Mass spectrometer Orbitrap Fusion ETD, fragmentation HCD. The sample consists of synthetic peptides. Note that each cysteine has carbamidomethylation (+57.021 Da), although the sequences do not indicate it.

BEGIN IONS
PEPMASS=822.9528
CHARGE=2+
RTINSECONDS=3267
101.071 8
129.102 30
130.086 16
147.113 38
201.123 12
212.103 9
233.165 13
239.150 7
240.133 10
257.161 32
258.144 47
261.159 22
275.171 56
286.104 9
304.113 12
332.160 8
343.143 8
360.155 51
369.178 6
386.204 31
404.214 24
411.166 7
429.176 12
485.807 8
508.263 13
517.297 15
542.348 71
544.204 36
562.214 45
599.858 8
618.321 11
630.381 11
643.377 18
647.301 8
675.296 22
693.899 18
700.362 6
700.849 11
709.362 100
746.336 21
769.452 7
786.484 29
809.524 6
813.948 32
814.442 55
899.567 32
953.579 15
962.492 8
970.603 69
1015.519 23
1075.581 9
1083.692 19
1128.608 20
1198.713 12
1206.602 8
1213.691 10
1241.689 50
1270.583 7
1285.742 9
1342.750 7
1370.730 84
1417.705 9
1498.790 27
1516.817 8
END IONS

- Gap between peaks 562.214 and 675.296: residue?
  A residue mass of 113.084, that of leucine or isoleucine (L/I), matches the observed gap of 113.082.

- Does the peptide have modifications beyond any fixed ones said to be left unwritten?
  Yes, the peptide carries cyclisation to pyroglutamate on the N-terminus.

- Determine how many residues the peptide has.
  The peptide is 14 residues long.

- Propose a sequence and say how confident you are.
  1) [-17.0265]-QFTSDIALRLLEQK, probability 99%

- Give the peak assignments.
  101.071 = Imm-Q, 129.102 = y1-H2O, 130.086 = y1-NH3, 147.113 = y1, 257.161 = y2-H2O, 258.144 = y2-NH3, 275.171 = y2, 286.104 = int TSD-H2O, 304.113 = int TSD, 332.160 = a3, 360.155 = b3, 386.204 = y3-H2O, 404.214 = y3, 429.176 = b4-H2O, 485.807 = y8++, 508.263 = b9++, 517.297 = y4, 542.348 = y9++, 544.204 = b5-H2O, 562.214 = b5, 599.858 = y10++, 630.381 = y5, 643.377 = y11++, 647.301 = a6, 675.296 = b6, 693.899 = y12++, 746.336 = b7, 769.452 = y6-NH3, 786.484 = y6, 813.948 = parent-H2O++, 814.442 = parent-NH3++, 899.567 = y7, 953.579 = y8-NH3, 970.603 = y8, 1015.519 = b9, 1083.692 = y9, 1128.608 = b10, 1198.713 = y10, 1213.691 = a11, 1241.689 = b11, 1285.742 = y11, 1342.750 = a12, 1370.730 = b12, 1498.790 = b13

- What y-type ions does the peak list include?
  y1, y2, y3, y4, y5, y6, y7, y8, y9, y10, y11 and y12.

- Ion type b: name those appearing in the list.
  b3, b5, b6, b7, b9, b10, b11, b12 and b13.